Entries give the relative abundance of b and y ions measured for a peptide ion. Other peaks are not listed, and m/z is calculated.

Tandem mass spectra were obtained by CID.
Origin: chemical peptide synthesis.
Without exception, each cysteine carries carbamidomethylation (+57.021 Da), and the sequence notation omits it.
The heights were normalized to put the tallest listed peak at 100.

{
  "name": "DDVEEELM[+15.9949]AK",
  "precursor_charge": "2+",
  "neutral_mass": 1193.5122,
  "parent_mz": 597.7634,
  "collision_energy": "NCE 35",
  "peaks": [[218.150,9,"y_2"],[231.061,9,"b_2"],[304.160,1,"y_5++"],[330.130,27,"b_3"],[365.185,34,"y_3"],[433.202,2,"y_7++"],[459.172,26,"b_4"],[478.269,29,"y_4"],[482.736,45,"y_8++"],[540.250,8,"y_9++"],[588.215,48,"b_5"],[607.312,31,"y_5"],[717.257,18,"b_6"],[736.355,76,"y_6"],[830.341,21,"b_7"],[865.397,100,"y_7"],[964.466,17,"y_8"],[977.377,17,"b_8"],[1048.414,12,"b_9"],[1079.493,1,"y_9"]]
}

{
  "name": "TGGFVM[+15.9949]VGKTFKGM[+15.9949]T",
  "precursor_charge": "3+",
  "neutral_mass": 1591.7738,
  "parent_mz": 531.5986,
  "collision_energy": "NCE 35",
  "peaks": [[159.076,4,"b_2"],[216.098,3,"b_3"],[300.147,1,"y_5++"],[324.122,1,"y_3"],[350.670,1,"y_6++"],[363.166,5,"b_4"],[414.718,1,"y_7++"],[443.229,3,"y_8++"],[447.231,1,"b_9++"],[452.217,1,"y_4"],[462.235,2,"b_5"],[492.763,2,"y_9++"],[497.755,3,"b_10++"],[566.280,11,"y_10++"],[571.289,1,"b_11++"],[599.286,2,"y_5"],[609.270,1,"b_6"],[615.815,31,"y_11++"],[635.337,1,"b_12++"],[663.847,1,"b_13++"],[689.349,10,"y_12++"],[700.333,3,"y_6"],[717.860,100,"y_13++"],[737.365,8,"b_14++"],[746.370,40,"y_14++"],[765.360,1,"b_8"],[828.428,1,"y_7"],[885.450,1,"y_8"],[893.455,1,"b_9"],[984.518,1,"y_9"],[994.503,1,"b_10"],[1131.554,1,"y_10"],[1141.571,1,"b_11"]]
}

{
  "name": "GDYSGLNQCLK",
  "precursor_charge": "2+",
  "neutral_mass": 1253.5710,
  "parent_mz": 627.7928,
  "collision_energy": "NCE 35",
  "peaks": [[260.197,6,"y_2"],[336.119,15,"b_3"],[388.210,1,"y_6++"],[416.721,5,"y_7++"],[420.228,30,"y_3"],[423.151,24,"b_4"],[460.237,11,"y_8++"],[480.173,9,"b_5"],[541.769,85,"y_9++"],[548.286,33,"y_4"],[593.257,40,"b_6"],[599.282,15,"y_10++"],[662.329,94,"y_5"],[707.299,14,"b_7"],[775.413,40,"y_6"],[832.435,100,"y_7"],[835.358,15,"b_8"],[919.467,84,"y_8"],[995.389,8,"b_9"],[1082.530,6,"y_9"],[1108.473,44,"b_10"]]
}

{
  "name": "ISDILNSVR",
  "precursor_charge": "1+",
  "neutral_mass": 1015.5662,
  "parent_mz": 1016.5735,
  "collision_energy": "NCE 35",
  "peaks": [[316.150,1,"b_3"],[361.219,1,"y_3"],[429.234,2,"b_4"],[475.262,2,"y_4"],[542.318,1,"b_5"],[588.346,2,"y_5"],[656.361,1,"b_6"],[701.430,100,"y_6"],[816.457,11,"y_7"],[842.462,2,"b_8"],[903.489,1,"y_8"]]
}

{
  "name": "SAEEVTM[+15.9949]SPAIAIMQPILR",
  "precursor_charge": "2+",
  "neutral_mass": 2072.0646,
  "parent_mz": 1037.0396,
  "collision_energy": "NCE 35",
  "peaks": [[401.287,2,"y_3"],[417.162,4,"b_4"],[498.340,85,"y_4"],[516.230,10,"b_5"],[563.344,1,"y_10++"],[617.278,4,"b_6"],[626.398,40,"y_5"],[655.387,1,"y_12++"],[757.439,78,"y_6"],[764.313,14,"b_7"],[779.428,4,"y_14++"],[828.962,9,"y_15++"],[851.345,25,"b_8"],[870.523,54,"y_7"],[893.484,10,"y_16++"],[941.560,100,"y_8"],[948.398,3,"b_9"],[958.005,7,"y_17++"],[993.524,9,"y_18++"],[1019.435,48,"b_10"],[1054.644,15,"y_9"],[1125.681,4,"y_10"],[1132.519,43,"b_11"],[1203.556,24,"b_12"],[1222.734,83,"y_11"],[1309.766,55,"y_12"],[1316.640,32,"b_13"],[1447.681,22,"b_14"],[1456.802,15,"y_13"],[1557.849,35,"y_14"],[1575.739,37,"b_15"],[1656.918,2,"y_15"],[1672.792,1,"b_16"],[1785.876,4,"b_17"],[1785.960,4,"y_16"],[1898.960,7,"b_18"]]
}

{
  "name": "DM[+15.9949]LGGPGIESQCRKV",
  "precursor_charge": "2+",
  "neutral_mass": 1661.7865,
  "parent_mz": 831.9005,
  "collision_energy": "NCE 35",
  "peaks": [[246.181,1,"y_2"],[263.070,3,"b_2"],[376.154,1,"b_3"],[402.282,3,"y_3"],[433.175,1,"b_4"],[453.727,1,"y_7++"],[490.197,2,"b_5"],[510.269,1,"y_8++"],[562.313,8,"y_4"],[587.249,17,"b_6"],[587.306,17,"y_10++"],[615.817,11,"y_11++"],[644.271,28,"b_7"],[644.327,28,"y_12++"],[690.372,4,"y_5"],[700.869,34,"y_13++"],[709.314,1,"b_13++"],[757.355,7,"b_8"],[773.361,9,"b_14++"],[774.387,100,"y_14++"],[777.404,34,"y_6"],[886.398,4,"b_9"],[906.446,28,"y_7"],[973.430,1,"b_10"],[1019.530,4,"y_8"],[1076.552,3,"y_9"],[1101.488,1,"b_11"],[1173.604,21,"y_10"],[1230.626,10,"y_11"],[1261.519,1,"b_12"],[1287.647,12,"y_12"],[1400.731,3,"y_13"],[1417.620,2,"b_13"]]
}

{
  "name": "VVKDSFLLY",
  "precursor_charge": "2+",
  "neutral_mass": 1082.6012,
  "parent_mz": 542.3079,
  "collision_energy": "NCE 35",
  "peaks": [[182.081,30,"y_1"],[199.144,19,"b_2"],[221.637,1,"b_4++"],[295.165,49,"y_2"],[327.239,5,"b_3"],[395.229,4,"b_7++"],[408.249,5,"y_3"],[443.239,2,"y_7++"],[451.771,44,"b_8++"],[492.774,1,"y_8++"],[529.298,8,"b_5"],[555.318,5,"y_4"],[642.350,2,"y_5"],[676.366,10,"b_6"],[757.377,4,"y_6"],[789.451,81,"b_7"],[885.472,72,"y_7"],[902.535,100,"b_8"],[984.540,3,"y_8"]]
}

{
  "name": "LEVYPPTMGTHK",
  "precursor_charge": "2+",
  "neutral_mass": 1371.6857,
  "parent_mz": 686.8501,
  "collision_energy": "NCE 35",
  "peaks": [[243.134,17,"b_2"],[284.172,1,"y_2"],[342.202,20,"b_3"],[385.219,1,"y_3"],[386.195,1,"y_7++"],[434.721,21,"y_8++"],[442.241,1,"y_4"],[505.266,14,"b_4"],[516.253,10,"y_9++"],[565.787,14,"y_10++"],[573.281,2,"y_5"],[602.318,2,"b_5"],[613.797,1,"b_11++"],[674.329,1,"y_6"],[699.371,1,"b_6"],[771.382,6,"y_7"],[800.419,1,"b_7"],[868.435,100,"y_8"],[931.459,1,"b_8"],[988.481,1,"b_9"],[1031.498,18,"y_9"],[1089.529,1,"b_10"],[1130.566,8,"y_10"],[1226.587,1,"b_11"],[1259.609,1,"y_11"]]
}

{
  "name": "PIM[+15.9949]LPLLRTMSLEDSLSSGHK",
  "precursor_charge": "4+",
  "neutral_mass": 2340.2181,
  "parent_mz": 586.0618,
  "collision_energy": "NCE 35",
  "peaks": [[171.100,1,"y_3++"],[172.424,2,"y_5+++"],[210.119,1,"y_6+++"],[211.144,24,"b_2"],[214.616,4,"y_4++"],[239.129,1,"y_7+++"],[258.132,6,"y_5++"],[284.172,6,"y_2"],[314.674,5,"y_6++"],[320.486,1,"y_9+++"],[341.193,8,"y_3"],[358.180,13,"b_3"],[358.180,13,"y_10+++"],[358.190,13,"y_7++"],[387.191,6,"y_11+++"],[415.704,10,"y_8++"],[428.225,19,"y_4"],[464.554,10,"y_13+++"],[471.264,22,"b_4"],[480.225,13,"y_9++"],[515.257,69,"y_5"],[516.588,29,"y_14+++"],[526.320,7,"b_9++"],[554.282,16,"y_15+++"],[568.316,100,"b_5"],[580.283,22,"y_11++"],[591.841,7,"b_10++"],[591.977,7,"y_16+++"],[624.328,51,"y_17+++"],[628.341,20,"y_6"],[635.357,20,"b_11++"],[645.803,1,"y_12++"],[681.400,12,"b_6"],[691.899,22,"b_12++"],[696.327,8,"y_13++"],[715.373,20,"y_7"],[732.378,10,"b_20+++"],[748.729,30,"y_20+++"],[756.420,35,"b_13++"],[794.484,12,"b_7"],[813.933,25,"b_14++"],[830.400,31,"y_8"],[830.920,31,"y_15++"],[857.449,28,"b_15++"],[887.462,4,"y_16++"],[935.988,10,"y_17++"],[950.586,1,"b_8"],[957.507,1,"b_17++"],[959.443,10,"y_9"],[992.530,1,"y_18++"],[1001.023,5,"b_18++"],[1029.534,2,"b_19++"],[1051.633,1,"b_9"],[1066.048,1,"y_19++"],[1072.527,1,"y_10"],[1098.064,1,"b_20++"],[1159.559,1,"y_11"],[1182.674,1,"b_10"],[1269.706,1,"b_11"],[1382.790,1,"b_12"]]
}

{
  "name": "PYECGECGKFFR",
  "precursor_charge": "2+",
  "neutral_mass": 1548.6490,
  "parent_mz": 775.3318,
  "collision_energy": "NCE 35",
  "peaks": [[261.123,20,"b_2"],[322.187,17,"y_2"],[390.166,31,"b_3"],[407.705,7,"y_6++"],[469.256,54,"y_3"],[472.226,1,"y_7++"],[500.737,4,"y_8++"],[541.208,1,"b_9++"],[550.197,16,"b_4"],[580.752,39,"y_9++"],[597.351,10,"y_4"],[607.218,5,"b_5"],[614.742,1,"b_10++"],[645.274,88,"y_10++"],[654.372,37,"y_5"],[688.276,2,"b_11++"],[726.805,100,"y_11++"],[736.261,24,"b_6"],[814.403,70,"y_6"],[896.291,11,"b_7"],[943.445,19,"y_7"],[953.313,3,"b_8"],[1000.467,83,"y_8"],[1081.408,30,"b_9"],[1160.498,97,"y_9"],[1228.476,8,"b_10"],[1289.540,61,"y_10"],[1375.545,13,"b_11"],[1452.604,8,"y_11"]]
}